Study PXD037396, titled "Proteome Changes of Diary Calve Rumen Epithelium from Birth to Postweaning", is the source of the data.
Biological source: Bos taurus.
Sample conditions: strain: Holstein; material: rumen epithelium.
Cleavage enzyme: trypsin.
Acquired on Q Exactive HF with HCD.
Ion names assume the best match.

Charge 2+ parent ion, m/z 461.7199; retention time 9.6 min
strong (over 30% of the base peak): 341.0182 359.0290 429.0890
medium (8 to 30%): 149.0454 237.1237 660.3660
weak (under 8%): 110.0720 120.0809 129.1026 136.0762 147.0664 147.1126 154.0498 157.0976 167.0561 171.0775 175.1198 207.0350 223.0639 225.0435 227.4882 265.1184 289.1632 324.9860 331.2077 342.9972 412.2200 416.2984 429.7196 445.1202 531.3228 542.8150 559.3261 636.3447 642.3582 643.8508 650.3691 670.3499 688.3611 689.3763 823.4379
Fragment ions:
175.1198,y1 +R
331.2077,y3 +VG
559.3261,y5 +EV
688.3611,y6 +E
670.3499,y6-18
171.0775,b2-64
429.7196,precursor-64(2+)
Rank 1: SM(ox)EEVVGR
Assignment confidence: probable
Modified residues: oxidation on M2
Elemental formula: C36H63N11O15S
Precursor mass error: +2.9 ppm
Intensity explained: 5%
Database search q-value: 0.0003
Source protein: Aldehyde dehydrogenase, mitochondrial (ALDH2, P20000)
Residues whose order the peaks leave open: S1-M2, E4-V5, V6-G7